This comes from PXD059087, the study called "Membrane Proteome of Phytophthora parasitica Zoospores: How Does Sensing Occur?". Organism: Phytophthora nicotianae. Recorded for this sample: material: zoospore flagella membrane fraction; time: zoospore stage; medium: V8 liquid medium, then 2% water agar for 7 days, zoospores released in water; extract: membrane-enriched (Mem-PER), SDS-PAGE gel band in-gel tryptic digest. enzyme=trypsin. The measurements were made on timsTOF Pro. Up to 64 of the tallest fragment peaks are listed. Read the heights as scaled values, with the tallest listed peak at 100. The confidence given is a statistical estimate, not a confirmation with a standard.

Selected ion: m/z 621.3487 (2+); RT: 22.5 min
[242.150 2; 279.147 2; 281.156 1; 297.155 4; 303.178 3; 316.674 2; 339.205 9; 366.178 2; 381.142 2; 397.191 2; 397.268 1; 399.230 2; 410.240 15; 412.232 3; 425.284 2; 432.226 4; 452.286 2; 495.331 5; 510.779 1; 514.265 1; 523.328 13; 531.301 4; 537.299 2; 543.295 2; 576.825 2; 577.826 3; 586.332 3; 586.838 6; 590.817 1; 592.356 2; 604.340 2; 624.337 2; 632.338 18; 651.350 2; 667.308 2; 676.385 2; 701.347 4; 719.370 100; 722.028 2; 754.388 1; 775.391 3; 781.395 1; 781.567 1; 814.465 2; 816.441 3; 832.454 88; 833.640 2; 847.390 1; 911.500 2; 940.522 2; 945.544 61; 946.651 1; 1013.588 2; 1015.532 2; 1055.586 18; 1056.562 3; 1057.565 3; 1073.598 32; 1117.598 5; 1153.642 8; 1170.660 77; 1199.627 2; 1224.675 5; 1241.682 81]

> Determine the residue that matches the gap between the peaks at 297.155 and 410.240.
The distance between the peaks is 113.085, which fits the residue mass of leucine or isoleucine (L/I), 113.084.

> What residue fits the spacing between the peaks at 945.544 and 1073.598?
Gap: 128.054 | Match: glutamine (Q) | Residue mass: 128.059

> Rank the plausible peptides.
{"APQLLSTVEQR": "secure, 99%"}

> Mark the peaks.
242.150: int(QL); 279.147: b3-H2O; 297.155: b3; 303.178: y2; 316.674: y5++; 339.205: int(PQL); 410.240: b4; 432.226: y3; 452.286: int(PQLL); 495.331: a5; 514.265: y4-NH3; 523.328: b5; 537.299: y9++; 576.825: y10-H2O++; 592.356: b6-H2O; 632.338: y5; 701.347: y6-H2O; 719.370: y6; 832.454: y7; 945.544: y8; 1055.586: y9-H2O; 1056.562: y9-NH3; 1057.565: y9-NH3 13C; 1073.598: y9; 1153.642: y10-NH3; 1170.660: y10; 1241.682: parent

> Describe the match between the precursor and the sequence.
The mass error is +4.3 ppm, as the calculated m/z is 621.3461.

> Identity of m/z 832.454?
It is y7 at m/z 832.454: the last 7 residues (LSTVEQR), charge 1+.

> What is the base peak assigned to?
The signal at m/z 719.370 is annotated y6: the last 6 residues (STVEQR), charge 1+.

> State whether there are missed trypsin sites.
Missed sites: 0.